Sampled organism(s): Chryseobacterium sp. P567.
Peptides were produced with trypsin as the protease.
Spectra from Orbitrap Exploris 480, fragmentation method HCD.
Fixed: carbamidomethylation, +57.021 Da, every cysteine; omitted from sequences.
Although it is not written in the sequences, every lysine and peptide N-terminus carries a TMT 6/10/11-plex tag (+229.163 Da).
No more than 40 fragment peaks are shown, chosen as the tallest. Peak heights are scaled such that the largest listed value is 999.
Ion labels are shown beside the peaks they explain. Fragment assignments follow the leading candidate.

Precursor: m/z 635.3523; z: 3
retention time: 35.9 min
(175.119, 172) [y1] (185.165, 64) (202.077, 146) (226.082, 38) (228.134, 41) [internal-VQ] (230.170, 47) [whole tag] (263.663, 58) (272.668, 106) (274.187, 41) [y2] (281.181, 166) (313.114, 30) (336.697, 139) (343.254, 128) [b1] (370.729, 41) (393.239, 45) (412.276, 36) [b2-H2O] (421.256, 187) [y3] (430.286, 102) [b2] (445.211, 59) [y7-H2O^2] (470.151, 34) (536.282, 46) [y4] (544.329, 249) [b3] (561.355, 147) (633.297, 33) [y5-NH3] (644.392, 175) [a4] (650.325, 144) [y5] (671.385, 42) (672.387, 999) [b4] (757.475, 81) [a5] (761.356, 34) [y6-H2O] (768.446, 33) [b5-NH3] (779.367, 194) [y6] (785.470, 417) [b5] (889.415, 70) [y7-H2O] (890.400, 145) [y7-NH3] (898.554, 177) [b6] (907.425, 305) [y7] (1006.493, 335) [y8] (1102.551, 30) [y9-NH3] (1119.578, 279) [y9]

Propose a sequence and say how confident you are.
LSNQILVQENDFVR - firm

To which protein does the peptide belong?
DNA-directed RNA polymerase subunit beta' (rpoC, A0A1Z3W9B4, Chryseobacterium indologenes), residues 1191 to 1204; it is shared, with other genes numbering 1.

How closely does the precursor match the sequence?
The error is -0.8 ppm, given a calculated m/z of 635.3528.